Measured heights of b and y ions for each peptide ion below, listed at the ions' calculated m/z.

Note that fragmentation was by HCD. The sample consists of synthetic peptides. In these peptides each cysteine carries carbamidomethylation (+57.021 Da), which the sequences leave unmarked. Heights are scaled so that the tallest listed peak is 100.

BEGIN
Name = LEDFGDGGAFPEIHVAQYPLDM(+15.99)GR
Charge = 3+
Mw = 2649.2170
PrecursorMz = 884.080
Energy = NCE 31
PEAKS
175.1190	12 <y1>,
232.1404	6 <y2>,
243.1339	70 <b2>,
352.6734	5 <y6++>,
358.1609	100 <b3>,
379.1758	36 <y3>,
494.2028	5 <y4>,
562.2507	6 <b5>,
651.8166	13 <y11++>,
704.3396	45 <y6>,
708.3586	14 <y12++>,
821.4063	67 <y14++>,
862.3577	5 <b9>,
867.4029	21 <y7>,
894.9406	27 <y15++>,
930.4591	12 <y16++>,
958.9698	13 <y17++>,
987.4805	44 <y18++>,
995.4615	15 <y8>,
1044.9940	19 <y19++>,
1066.4987	55 <y9>,
1073.5048	41 <y20++>,
1147.0389	15 <y21++>,
1165.5670	20 <y10>,
1204.5524	15 <y22++>,
1302.6260	23 <y11>,
1415.7100	9 <y12>,
1641.8053	14 <y14>
END

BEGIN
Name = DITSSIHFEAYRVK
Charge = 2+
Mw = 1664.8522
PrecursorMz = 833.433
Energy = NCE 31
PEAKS
147.1128	4 <y1>,
229.1183	33 <b2>,
246.1812	5 <y2>,
330.1660	23 <b3>,
402.2823	8 <y3>,
504.2300	4 <b5>,
525.2800	37 <y8++>,
565.3456	10 <y4>,
581.8220	7 <y9++>,
617.3141	3 <b6>,
625.3380	14 <y10++>,
636.3828	21 <y5>,
668.8541	28 <y11++>,
710.8464	24 <b12++>,
719.3779	58 <y12++>,
754.3730	22 <b7>,
760.3806	10 <b13++>,
765.4254	33 <y6>,
775.9199	20 <y13++>,
901.4414	12 <b8>,
912.4938	68 <y7>,
1030.4840	11 <b9>,
1049.5527	100 <y8>,
1101.5211	4 <b10>,
1162.6367	19 <y9>,
1249.6688	17 <y10>,
1336.7008	20 <y11>,
1437.7485	17 <y12>
END

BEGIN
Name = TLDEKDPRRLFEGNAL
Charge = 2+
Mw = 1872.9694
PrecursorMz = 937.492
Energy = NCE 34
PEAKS
132.1019	1 <y1>,
203.1390	1 <y2>,
215.1390	3 <b2>,
330.1660	4 <b3>,
459.2086	2 <b4>,
556.2964	1 <b9++>,
586.8304	100 <y10++>,
612.8384	1 <b10++>,
644.3439	1 <y11++>,
650.3144	1 <y6>,
686.3726	1 <b11++>,
702.3304	20 <b6>,
708.3913	4 <y12++>,
750.8939	6 <b12++>,
772.9126	16 <y13++>,
779.4046	1 <b13++>,
830.4261	1 <y14++>,
836.4261	2 <b14++>,
871.9446	2 <b15++>,
886.9681	1 <y15++>,
919.4996	3 <y8>,
955.4843	1 <b8>,
1172.6534	22 <y10>
END